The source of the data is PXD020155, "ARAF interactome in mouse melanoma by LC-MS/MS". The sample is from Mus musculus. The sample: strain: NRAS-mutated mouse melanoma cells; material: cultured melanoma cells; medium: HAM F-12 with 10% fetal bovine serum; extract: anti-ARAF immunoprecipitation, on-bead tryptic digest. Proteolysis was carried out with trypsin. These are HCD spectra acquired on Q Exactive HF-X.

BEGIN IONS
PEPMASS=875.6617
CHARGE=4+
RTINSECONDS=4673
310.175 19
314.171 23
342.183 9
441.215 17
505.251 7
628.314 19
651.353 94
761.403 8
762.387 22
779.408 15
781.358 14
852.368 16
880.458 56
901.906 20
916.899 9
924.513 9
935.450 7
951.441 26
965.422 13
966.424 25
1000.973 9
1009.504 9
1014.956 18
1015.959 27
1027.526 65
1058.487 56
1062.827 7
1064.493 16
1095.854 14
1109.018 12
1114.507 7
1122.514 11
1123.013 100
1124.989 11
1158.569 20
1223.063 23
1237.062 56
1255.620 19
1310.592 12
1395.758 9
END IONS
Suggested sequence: DVVVDLVCYRRNGHNEMDEPMFTQPLMYK [90%]
Chemical formula: C152H235N41O46S4
Error: -0.5 ppm
Bonds covered: 13 of 28
Protein match: 2-oxoglutarate dehydrogenase complex component E1 (Ogdh, Q60597)
Location: 500-528
Protein's organism: Mus musculus
Order not shown by the fragments: D1-V2, V4-E16, P25-L26, Y28-K29
Peak assignments:
310.175	y2
314.171	b3
342.183	PLM internal
441.215	y3
505.251	PLMY internal
628.314	y10++
651.353	y5
762.387	y6-NH3
779.408	y6
781.358	b20+++
880.458	y7
935.450	b16++
1000.973	b17++
1027.526	y8
1058.487	b18++
1062.827	y26+++
1095.854	y27+++
1123.013	b19++
1158.569	y9
1237.062	b21++
1255.620	y10
1310.592	b22++